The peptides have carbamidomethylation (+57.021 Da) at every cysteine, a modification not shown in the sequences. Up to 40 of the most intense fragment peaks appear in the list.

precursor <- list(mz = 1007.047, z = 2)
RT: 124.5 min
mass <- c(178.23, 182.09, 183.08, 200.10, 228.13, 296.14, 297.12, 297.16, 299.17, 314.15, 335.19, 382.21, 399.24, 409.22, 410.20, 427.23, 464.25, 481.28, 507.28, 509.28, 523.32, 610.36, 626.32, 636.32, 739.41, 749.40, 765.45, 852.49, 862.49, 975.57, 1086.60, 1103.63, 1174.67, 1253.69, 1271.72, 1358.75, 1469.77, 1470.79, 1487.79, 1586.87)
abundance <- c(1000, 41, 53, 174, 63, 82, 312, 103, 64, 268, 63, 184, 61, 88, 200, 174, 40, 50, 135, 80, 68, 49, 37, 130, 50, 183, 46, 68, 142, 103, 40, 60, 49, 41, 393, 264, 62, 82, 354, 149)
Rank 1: QANLVESPAQLLLETASTK (0.99)
PTMs: none; Chemical formula: C87H149N23O31; Matched intensity: 70%; Residues whose order the peaks leave open: Q1-A2, T15-A16, S17-K19
Peak annotations: 182.09: b2-H2O | 183.08: b2-NH3 | 200.10: b2 | 228.13: internal NL | 296.14: b3-H2O | 297.12: b3-NH3 | 297.16: internal PAQ | 299.17: internal ANL | 314.15: b3 | 335.19: y3 | 399.24: a4 | 409.22: b4-H2O | 410.20: b4-NH3 | 427.23: b4 | 507.28: y5 | 509.28: b5-NH3 | 523.32: internal PAQLL | 636.32: y6 | 749.40: y7 | 862.49: y8 | 975.57: y9 | 1086.60: y10-NH3 | 1103.63: y10 | 1174.67: y11 | 1271.72: y12 | 1358.75: y13 | 1487.79: y14 | 1586.87: y15

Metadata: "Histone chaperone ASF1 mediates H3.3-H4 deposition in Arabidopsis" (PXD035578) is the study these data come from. Material from Arabidopsis thaliana was analysed. Sample conditions: strain: Col-0; method: IP-MS, 140 min gradient, Orbitrap. Proteolytic enzyme: trypsin. Fragmentation mode: HCD.